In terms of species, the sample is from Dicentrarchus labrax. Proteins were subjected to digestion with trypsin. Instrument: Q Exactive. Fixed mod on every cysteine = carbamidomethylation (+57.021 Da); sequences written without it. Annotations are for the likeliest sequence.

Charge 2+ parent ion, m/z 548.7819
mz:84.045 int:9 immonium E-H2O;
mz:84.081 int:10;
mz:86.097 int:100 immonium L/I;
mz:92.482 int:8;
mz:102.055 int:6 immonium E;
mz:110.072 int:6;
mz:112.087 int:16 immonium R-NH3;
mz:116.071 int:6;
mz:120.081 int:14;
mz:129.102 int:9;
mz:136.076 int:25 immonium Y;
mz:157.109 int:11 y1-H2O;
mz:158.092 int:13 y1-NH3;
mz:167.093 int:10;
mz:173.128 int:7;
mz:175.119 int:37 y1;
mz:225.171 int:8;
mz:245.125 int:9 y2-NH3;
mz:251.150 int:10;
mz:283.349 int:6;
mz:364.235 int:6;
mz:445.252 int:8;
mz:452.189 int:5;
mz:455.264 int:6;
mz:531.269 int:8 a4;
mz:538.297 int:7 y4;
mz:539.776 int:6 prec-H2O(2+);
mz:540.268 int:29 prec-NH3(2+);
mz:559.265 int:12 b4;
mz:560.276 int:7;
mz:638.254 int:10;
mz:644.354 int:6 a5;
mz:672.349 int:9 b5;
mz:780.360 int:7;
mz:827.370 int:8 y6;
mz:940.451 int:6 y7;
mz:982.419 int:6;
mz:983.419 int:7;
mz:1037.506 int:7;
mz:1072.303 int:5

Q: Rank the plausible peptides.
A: RICEIYSR
Match probability: 99%